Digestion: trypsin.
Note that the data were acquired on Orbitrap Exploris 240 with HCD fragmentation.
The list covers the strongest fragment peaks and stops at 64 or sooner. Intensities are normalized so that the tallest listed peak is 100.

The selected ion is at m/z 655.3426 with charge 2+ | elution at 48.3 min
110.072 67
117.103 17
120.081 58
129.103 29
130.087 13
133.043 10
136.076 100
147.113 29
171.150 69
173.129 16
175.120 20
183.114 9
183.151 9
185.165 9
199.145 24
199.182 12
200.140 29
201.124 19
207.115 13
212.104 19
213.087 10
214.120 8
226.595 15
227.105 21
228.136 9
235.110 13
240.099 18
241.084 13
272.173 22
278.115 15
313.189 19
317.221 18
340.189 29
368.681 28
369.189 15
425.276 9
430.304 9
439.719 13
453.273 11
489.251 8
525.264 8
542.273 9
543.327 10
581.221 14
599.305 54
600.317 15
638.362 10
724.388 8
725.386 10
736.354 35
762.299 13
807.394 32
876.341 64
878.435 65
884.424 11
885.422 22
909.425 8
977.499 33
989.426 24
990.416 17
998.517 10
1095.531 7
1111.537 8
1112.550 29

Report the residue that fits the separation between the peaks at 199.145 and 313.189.
The two peaks differ by 114.044; this matches asparagine (N), residue mass 114.043.

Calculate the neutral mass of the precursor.
That works out to 1308.671 Da: (m/z − 1.00728) × 2.

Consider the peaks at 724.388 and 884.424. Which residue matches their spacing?
The step is 160.036; cysteine (C) with carbamidomethylation has residue mass 160.031 and matches it.

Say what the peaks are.
120.081 = F immonium; 129.103 = y1-18; 130.087 = y1-17; 133.043 = C(cam) immonium; 147.113 = y1; 171.150 = a2; 199.145 = b2; 313.189 = b3; 724.388 = y6; 884.424 = y7; 1111.537 = y9

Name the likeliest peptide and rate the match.
* VVNLC(+57.02)SFETLK	0.99

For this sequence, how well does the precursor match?
Computed m/z 655.3447, giving -3.1 ppm error.

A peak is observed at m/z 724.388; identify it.
m/z 724.388 is y6: the last 6 residues (SFETLK), charge 1+.

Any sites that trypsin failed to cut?
No.

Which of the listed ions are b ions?
b2 and b3.